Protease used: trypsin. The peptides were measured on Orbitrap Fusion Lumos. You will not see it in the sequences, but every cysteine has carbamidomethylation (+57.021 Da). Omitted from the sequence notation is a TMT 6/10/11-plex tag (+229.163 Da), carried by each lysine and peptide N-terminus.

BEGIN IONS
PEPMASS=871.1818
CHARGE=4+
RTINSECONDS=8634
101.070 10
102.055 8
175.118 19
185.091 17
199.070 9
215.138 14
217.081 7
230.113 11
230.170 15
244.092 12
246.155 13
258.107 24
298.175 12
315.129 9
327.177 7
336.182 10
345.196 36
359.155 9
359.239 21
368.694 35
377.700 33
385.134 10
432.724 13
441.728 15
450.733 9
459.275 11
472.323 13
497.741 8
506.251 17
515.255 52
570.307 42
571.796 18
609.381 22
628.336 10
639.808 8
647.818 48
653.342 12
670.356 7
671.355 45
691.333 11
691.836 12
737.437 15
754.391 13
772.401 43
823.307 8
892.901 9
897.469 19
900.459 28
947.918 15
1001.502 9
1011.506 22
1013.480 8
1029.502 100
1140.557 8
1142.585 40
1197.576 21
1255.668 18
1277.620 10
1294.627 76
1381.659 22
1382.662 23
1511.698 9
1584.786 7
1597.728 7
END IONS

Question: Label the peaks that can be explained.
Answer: y1 (175.118) | y2 (246.155) | y3 (359.239) | y4 (472.323) | y5 (609.381) | y6 (737.437) | y7 (897.469) | y8 (1011.506) | y9 (1140.557) | y10 (1197.576) | y11 (1294.627) | y11++ (647.818) | y12 (1381.659) | y12++ (691.333) | y14 (1597.728) | b1 (345.196) | b3 (570.307) | b4 (671.355) | b5 (772.401) | b6 (900.459) | b7 (1029.502) | b8 (1142.585) | b9 (1255.668) | y8-NH3++ (497.741) | y17-NH3++ (947.918) | b4-H2O (653.342) | b5-H2O (754.391) | a7 (1001.502) | internal SP (185.091) | internal SE-H2O (199.070) | internal LT (215.138) | internal SE (217.081) | internal QT (230.113) | internal QD (244.092) | internal QE (258.107) | internal QDA (315.129) | internal TQE (359.155) | immonium Q (101.070) | immonium E (102.055) | cleaved tag (230.170) | y12++ 13C (691.836) | y12 13C (1382.662)

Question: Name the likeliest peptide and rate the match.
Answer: DPQTTQELLTTLQDASESPGENCQHLLAR
Estimated probability: 0.99

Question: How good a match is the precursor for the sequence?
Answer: Using the theoretical m/z of 871.1821, one obtains an error of -0.4 ppm.